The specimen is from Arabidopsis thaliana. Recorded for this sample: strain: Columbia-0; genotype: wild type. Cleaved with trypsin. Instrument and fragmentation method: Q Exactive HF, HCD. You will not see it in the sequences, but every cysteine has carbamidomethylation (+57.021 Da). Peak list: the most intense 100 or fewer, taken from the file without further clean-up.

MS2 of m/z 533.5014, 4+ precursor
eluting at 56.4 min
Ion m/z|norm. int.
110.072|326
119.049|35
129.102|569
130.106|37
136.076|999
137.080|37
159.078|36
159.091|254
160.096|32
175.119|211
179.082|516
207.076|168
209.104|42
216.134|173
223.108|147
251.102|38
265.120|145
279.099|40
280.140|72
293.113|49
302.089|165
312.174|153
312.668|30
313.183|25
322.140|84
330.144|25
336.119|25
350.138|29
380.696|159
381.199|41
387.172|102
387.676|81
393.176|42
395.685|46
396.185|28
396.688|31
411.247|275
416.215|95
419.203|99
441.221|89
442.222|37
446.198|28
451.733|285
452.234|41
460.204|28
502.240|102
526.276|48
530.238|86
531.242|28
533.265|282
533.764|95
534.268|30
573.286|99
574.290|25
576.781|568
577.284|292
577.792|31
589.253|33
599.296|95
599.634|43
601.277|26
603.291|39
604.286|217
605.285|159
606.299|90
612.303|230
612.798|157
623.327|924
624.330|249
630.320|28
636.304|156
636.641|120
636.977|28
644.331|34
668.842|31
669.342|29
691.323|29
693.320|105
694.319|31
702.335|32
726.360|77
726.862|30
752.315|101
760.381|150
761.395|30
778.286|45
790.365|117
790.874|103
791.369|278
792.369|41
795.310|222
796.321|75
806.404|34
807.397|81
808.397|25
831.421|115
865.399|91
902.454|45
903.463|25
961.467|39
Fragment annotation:
- 110.072: H immonium
- 136.076: Y immonium
- 137.080: Y immonium isotope
- 159.078: AS internal
- 175.119: y1
- 179.082: a1
- 207.076: b1
- 209.104: AH internal
- 216.134: SK internal
- 223.108: SY-CO internal
- 251.102: SY internal
- 280.140: AAH internal
- 322.140: ASY internal
- 336.119: b2
- 380.696: y6++
- 381.199: y6++ isotope
- 393.176: ASYA internal
- 411.247: y3
- 416.215: y7++
- 451.733: y8++
- 452.234: y8++ isotope
- 460.204: SKED internal
- 526.276: y4
- 576.781: y10++
- 577.284: y10++ isotope
- 599.296: y16+++
- 599.634: y16+++ isotope
- 603.291: y11-H2O++
- 606.299: y5-NH3
- 612.303: y11++
- 623.327: y5
- 624.330: y5 isotope
- 668.842: y12++
- 669.342: y12++ isotope
- 726.360: y13++
- 726.862: y13++ isotope
- 760.381: y6
- 778.286: b6-NH3
- 795.310: b6
- 831.421: y7
- 902.454: y8
- 903.463: y8 isotope
What it could be: {"(+43.01)-YESKEDLASYAAHPDHVR": 0.85, "something else": 0.15}
Elemental formula: C92H135N27O32
Calculated monoisotopic mass: 2129.9766 Da
Mass error: -0.1 ppm
Explained intensity: 59%
Precursor neutral mass: 2129.976 Da